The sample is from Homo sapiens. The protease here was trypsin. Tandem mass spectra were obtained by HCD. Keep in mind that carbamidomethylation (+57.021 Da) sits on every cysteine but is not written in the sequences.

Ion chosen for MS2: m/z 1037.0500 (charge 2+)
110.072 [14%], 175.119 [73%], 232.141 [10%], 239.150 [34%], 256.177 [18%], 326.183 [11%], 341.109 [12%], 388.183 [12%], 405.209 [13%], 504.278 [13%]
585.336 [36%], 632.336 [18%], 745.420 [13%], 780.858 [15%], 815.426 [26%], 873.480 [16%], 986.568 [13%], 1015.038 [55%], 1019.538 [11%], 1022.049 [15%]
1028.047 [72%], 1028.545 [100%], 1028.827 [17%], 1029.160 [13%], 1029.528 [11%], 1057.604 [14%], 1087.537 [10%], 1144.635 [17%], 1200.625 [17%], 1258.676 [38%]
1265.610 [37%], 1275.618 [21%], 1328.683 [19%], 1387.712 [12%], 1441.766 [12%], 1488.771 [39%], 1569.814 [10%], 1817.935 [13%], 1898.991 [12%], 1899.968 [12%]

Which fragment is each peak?
175.119 = y1 +R | 405.209 = y3 +TE | 504.278 = y4 +V | 632.336 = y5 +Q | 745.420 = y6 +L | 873.480 = y7 +Q | 986.568 = y8 +L | 1057.604 = y9 +A | 1144.635 = y10 +S | 1258.676 = y11 +N | 1387.712 = y12 +E | 1488.771 = y13 +T | 1817.935 = y16 +SLE | 256.177 = b2 +VR | 585.336 = b5 +SLE | 815.426 = b7 +TE | 1087.537 = b10 +NSA | 1200.625 = b11 +L | 1328.683 = b12 +Q | 1441.766 = b13 +L | 1569.814 = b14 +Q | 1898.991 = b17 +VTE | 388.183 = y3-NH3 | 239.150 = b2-NH3 | 326.183 = b3-NH3 | 1028.047 = p-H2O 2+ | 1028.545 = p-NH3 2+

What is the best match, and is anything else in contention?
VRSLETENSALQLQVTER (very high, 99%)

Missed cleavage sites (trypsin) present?
n = 1; after R2.